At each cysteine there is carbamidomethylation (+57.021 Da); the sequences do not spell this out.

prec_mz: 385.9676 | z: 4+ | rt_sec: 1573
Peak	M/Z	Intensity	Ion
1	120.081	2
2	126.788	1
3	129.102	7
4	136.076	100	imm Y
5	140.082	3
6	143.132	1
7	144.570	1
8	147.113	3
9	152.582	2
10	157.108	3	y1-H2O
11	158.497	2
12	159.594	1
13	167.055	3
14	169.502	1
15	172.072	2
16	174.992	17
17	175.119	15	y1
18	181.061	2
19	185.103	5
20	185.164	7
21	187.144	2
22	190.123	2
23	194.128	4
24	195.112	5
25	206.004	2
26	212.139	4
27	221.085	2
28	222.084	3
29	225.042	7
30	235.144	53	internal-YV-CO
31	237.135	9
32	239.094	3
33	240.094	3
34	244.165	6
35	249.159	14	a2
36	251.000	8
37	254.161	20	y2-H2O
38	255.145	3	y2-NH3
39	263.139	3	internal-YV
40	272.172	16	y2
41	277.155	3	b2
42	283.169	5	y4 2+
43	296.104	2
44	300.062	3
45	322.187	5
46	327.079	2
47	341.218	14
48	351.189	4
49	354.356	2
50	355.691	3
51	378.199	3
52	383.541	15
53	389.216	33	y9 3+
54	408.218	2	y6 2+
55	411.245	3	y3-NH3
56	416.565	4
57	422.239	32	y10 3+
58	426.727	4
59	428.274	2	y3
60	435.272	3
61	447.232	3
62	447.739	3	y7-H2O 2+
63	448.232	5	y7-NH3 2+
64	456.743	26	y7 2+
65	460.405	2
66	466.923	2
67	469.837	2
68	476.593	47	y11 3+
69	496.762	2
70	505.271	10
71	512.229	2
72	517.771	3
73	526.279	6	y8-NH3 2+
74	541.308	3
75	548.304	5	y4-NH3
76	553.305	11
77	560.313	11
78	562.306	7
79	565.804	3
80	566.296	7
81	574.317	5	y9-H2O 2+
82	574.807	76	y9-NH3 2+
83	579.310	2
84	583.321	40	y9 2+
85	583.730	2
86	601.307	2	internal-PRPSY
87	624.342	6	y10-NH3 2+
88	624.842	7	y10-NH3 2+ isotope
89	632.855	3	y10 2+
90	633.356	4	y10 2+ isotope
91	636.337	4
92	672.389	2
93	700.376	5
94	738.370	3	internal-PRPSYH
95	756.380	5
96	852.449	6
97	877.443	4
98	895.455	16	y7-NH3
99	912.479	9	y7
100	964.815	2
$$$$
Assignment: IYVPRPSYHRPR
Confidence: 0.99
Calculated monoisotopic mass: 1539.8423 Da; Precursor error: -0.6 ppm; Intensity explained: 67%; Backbone bonds with an ion: 9 of 11; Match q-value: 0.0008; Measured neutral mass: 1539.841 Da; Residues whose order the peaks leave open: P4-R5, S7-Y8

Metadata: Protease used: trypsin. Instrument | Orbitrap Fusion.